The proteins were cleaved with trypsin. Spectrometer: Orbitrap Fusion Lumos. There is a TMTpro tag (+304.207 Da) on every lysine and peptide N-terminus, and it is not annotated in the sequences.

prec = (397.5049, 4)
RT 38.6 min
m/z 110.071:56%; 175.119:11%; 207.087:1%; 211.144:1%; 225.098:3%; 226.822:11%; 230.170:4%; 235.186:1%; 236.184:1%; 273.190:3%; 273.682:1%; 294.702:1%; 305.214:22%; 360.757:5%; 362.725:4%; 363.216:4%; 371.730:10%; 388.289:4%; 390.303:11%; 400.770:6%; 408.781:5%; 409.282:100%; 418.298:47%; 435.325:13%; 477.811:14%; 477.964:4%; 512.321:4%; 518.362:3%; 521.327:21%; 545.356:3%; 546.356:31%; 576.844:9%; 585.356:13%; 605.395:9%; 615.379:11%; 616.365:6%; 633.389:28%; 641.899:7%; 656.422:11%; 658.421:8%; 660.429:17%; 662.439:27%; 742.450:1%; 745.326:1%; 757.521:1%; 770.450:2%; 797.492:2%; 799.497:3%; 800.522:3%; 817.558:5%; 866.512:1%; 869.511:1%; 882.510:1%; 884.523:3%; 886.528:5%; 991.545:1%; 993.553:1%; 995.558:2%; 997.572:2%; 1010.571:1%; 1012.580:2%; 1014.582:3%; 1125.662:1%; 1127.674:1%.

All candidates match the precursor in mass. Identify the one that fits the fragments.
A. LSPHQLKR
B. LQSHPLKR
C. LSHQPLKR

Pick B, LQSHPLKR.

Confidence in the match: very high, 99%
Fragment annotation: imm H (110.07), y1 (175.12), SH-H2O internal (207.09), PL internal (211.14), SH internal (225.10), y4+++ (273.19), whole tag (305.21), y3++ (360.76), a1 (390.30), y4-NH3++ (400.77), y4++ (409.28), b1 (418.30), y5++ (477.81), y6-H2O++ (512.32), a2 (518.36), y6++ (521.33), b2 (546.36), y7-NH3++ (576.84), y7++ (585.36), a3 (605.40), b3-H2O (615.38), b3-NH3 (616.37), b3 (633.39), a4 (742.45), b4 (770.45), y4 (817.56)